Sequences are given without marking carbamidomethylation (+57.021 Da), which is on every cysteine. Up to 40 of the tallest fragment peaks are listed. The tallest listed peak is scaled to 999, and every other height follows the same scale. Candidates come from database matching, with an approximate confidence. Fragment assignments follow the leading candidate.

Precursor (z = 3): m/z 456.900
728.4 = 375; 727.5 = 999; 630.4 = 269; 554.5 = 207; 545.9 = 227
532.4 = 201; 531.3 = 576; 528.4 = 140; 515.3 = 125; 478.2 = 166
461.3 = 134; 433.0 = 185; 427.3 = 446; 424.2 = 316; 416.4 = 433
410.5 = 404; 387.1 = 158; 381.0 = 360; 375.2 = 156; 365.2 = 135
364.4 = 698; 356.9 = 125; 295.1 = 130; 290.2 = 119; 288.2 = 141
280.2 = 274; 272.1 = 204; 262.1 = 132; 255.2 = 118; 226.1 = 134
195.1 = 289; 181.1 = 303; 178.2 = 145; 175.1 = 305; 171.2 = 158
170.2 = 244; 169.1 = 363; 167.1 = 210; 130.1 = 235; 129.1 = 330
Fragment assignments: {"y1": 175.1, "y2": 288.2, "y3": 416.4, "y4": 531.3, "y5": 630.4, "y6": 727.5, "y6++": 364.4, "y7++": 433.0, "y8++": 461.3, "y9++": 554.5, "b2": 262.1, "y4 M+1": 532.4, "y6 M+1": 728.4}
Sequence: NM[+15.9949]WGHPVDKLR
Conf.: confident, 99%
Could also be: none
Molecular formula: C60H93N19O16S
Calculated mass: 1367.6768 Da
Intensity explained: 44%
Taxon: Mycolicibacterium smegmatis
Stretches of unproven order: N1-M2

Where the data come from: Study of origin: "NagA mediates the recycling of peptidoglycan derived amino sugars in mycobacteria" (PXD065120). Origin (species): Mycolicibacterium smegmatis. Experimental condition: material: whole cells; medium: Middlebrook 7H9; time: mid-exponential phase (OD600 0.8); genotype: wild type. Digested with trypsin. MS/MS acquired on Orbitrap Fusion. The fragment scans are low resolution (about ±0.5 m/z).